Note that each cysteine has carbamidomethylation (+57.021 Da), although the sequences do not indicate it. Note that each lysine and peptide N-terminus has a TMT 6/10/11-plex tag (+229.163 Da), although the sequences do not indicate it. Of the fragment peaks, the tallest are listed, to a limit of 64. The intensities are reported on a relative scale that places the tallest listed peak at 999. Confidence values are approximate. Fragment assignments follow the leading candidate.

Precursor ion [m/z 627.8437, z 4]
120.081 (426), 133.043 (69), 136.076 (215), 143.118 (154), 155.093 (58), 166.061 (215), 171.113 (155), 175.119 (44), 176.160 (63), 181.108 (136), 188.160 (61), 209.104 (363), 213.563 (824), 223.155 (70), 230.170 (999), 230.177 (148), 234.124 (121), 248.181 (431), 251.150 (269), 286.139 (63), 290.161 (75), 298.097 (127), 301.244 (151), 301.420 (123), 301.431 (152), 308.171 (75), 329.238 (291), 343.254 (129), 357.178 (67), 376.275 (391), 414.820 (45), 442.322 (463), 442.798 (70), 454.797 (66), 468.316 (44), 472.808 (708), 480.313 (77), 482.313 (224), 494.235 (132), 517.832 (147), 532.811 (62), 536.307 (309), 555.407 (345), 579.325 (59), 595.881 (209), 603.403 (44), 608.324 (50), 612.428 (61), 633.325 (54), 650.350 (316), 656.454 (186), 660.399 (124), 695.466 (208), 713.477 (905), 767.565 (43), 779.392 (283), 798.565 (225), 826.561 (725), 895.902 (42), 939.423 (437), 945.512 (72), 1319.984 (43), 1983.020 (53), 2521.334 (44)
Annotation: 376.275 y1 | 536.307 y2 | 650.350 y3 | 779.392 y4 | 939.423 y5 | 329.238 b1 | 442.322 b2 | 555.407 b3 | 656.454 b4 | 713.477 b5 | 826.561 b6 | 482.313 b7++ | 517.832 b8++ | 660.399 b11++ | 633.325 y3-NH3 | 695.466 b5-H2O | 301.244 a1 | 798.565 a6 | 143.118 int(GL-CO) | 171.113 int(GL) | 181.108 int(HA-CO) | 209.104 int(HA) | 223.155 int(LH-CO) | 251.150 int(LH) | 286.139 int(VAD) | 298.097 int(HC) | 308.171 int(GLH) | 357.178 int(AVAD) | 133.043 immonium C(cam) | 230.170 intact tag
Top hit: VLLTGLHAVADIHCENCK (firm)
Mods: only the fixed ones
Molecular formula: C103[13C]8H184N28[15N]2O31S2
Matched intensity: 62%
Cleavages seen: 14 of 17
Source protein: Protein yippee-like 3 (Ypel3, P61237)
Residues: 66-83
Taxon: Mus musculus
Residues whose order the peaks leave open: V9-D11, I12-H13

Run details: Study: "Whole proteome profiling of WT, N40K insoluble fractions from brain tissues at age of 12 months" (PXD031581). The analysed material came from Mus musculus. Conditions of this sample: run type: fraction series; material: hippocampus; time: 12 months of age; extract: RIPA-insoluble fraction (8 M urea, 2% SDS); tmt mix: wild type and N40K transgenic; fraction: 36. Cleavage enzyme: trypsin. Spectra were recorded on Q Exactive HF using HCD fragmentation.